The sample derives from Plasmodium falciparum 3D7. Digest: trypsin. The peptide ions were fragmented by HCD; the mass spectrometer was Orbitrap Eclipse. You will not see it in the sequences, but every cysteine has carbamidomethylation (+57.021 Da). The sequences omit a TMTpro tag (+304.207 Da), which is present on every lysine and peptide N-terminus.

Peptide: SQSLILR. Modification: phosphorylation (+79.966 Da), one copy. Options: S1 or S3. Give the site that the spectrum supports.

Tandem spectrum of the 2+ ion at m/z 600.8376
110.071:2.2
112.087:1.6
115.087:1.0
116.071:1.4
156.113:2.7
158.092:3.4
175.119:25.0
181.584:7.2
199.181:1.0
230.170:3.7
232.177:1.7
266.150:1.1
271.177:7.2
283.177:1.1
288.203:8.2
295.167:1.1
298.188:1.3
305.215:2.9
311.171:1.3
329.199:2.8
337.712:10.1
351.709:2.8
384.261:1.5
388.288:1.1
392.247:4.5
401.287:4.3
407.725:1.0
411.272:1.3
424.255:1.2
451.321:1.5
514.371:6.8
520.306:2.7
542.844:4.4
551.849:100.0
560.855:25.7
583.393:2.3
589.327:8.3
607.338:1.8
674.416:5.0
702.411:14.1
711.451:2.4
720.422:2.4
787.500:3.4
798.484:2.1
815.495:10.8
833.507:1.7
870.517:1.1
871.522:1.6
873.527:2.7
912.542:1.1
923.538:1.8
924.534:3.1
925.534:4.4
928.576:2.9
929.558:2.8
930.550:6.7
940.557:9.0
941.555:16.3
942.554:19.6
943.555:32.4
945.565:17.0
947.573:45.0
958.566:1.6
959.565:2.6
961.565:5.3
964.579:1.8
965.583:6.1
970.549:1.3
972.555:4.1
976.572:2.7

Answer: S3 (SQS[Phospho]LILR). Modification at S3 explains b1 at 392.247 and b2 at 520.306; modification at S1 does not.

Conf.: high, 99%
Fragment matches: prec-H3PO4²⁺ (551.849), y1 (175.119), b4-H3PO4 (702.411), b5-H3PO4 (815.495), b3-H3PO4 (589.327), y2 (288.203), y2-NH3 (271.177), y4 (514.371), b1 (392.247), y3 (401.287), y1-NH3 (158.092), b6-H3PO4 (928.576), intact tag (305.215), b2 (520.306), y6-H3PO4 (711.451), y5-H3PO4 (583.393), R-NH3 immonium (112.087), y3-NH3 (384.261)